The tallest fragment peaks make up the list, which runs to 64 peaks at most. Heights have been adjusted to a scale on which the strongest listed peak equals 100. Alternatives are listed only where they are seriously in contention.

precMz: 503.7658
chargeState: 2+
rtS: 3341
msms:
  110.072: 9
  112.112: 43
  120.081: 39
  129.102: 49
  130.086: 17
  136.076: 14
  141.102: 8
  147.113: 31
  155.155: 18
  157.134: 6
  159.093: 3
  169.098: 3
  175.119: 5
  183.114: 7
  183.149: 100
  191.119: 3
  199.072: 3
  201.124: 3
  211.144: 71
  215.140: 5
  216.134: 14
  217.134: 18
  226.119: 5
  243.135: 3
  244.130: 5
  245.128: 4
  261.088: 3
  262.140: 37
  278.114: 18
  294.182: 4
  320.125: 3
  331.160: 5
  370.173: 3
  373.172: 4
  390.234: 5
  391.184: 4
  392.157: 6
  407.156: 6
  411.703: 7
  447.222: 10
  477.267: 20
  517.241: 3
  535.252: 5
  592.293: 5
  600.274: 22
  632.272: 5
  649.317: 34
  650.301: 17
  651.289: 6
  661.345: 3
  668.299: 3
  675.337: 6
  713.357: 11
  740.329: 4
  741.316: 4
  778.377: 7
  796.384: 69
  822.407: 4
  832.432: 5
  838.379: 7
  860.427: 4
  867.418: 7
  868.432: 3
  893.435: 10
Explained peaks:
147.11 → y1+ +K
262.14 → y2+ +D
390.23 → y3+ +K
477.27 → y4+ +S
592.29 → y5+ +D
649.32 → y6+ +G
796.38 → y7+ +F
867.42 → y8+ +A
211.14 → b2+ +(+26)-IA
129.10 → y1-H2O+
130.09 → y1-NH3+
244.13 → y2-H2O+
778.38 → y7-H2O+
112.11 → a1+
183.15 → a2+
216.13 → internal SK
320.13 → internal FGD
331.16 → internal DSK
407.16 → internal FGDS
120.08 → F immonium
First choice: (+26)-IAFGDSKDK (prob. 65%); none of these (prob. 35%)
Precursor neutral mass: 1005.517 Da

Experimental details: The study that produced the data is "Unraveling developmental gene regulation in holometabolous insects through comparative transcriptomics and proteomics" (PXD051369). The sample was sourced from Bombyx mori. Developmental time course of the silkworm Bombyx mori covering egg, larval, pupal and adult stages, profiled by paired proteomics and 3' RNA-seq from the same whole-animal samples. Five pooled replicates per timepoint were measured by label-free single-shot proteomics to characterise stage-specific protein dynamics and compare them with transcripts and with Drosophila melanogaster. Protease: trypsin. Acquisition: HCD on Orbitrap Exploris 480.